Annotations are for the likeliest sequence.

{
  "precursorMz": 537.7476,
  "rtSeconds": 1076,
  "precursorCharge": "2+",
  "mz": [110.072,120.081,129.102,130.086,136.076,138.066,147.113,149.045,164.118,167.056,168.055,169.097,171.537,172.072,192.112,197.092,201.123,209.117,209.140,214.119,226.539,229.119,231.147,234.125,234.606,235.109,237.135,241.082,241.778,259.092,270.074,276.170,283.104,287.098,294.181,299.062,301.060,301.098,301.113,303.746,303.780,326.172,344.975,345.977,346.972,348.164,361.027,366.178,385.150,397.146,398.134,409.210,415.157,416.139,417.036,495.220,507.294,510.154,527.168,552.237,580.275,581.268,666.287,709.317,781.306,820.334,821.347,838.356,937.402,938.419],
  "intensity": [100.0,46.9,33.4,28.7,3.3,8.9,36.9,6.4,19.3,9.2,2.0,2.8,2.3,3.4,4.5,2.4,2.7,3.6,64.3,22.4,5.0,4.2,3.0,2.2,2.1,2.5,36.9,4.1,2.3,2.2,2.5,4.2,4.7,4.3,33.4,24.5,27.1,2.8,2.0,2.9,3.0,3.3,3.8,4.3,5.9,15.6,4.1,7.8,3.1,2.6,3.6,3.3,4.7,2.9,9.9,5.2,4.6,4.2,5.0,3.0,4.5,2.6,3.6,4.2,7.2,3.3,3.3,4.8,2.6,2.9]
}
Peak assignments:
ion	m/z
y1	147.113
y2	294.181
y3	409.210
y5	580.275
y6	709.317
y7	838.356
b2	237.135
b3	366.178
b4	495.220
b5	552.237
b6	666.287
b7	781.306
y1-18	129.102
y1-17	130.086
y2-18	276.170
b3-18	348.164
a2	209.140
GN internal	172.072
VE-28 internal	201.123
VE internal	229.119
EE-18 internal	241.082
EE internal	259.092
EGN-18 internal	283.104
GND internal	287.098
EGN internal	301.113
EGND internal	416.139
imm H	110.072
imm F	120.081
Proposed sequence: HVEEGNDFK
Est. probability: 99%
Calculated monoisotopic mass: 1073.4778 Da | Bond coverage: 7 of 8 | Measured neutral mass: 1073.481 Da

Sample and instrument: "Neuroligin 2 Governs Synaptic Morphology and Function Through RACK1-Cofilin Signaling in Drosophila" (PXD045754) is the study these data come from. The sample derives from Drosophila melanogaster. Experimental condition: extract: affinity pull-down. Enzyme: trypsin. The spectra come from Q Exactive, and fragmentation was by HCD.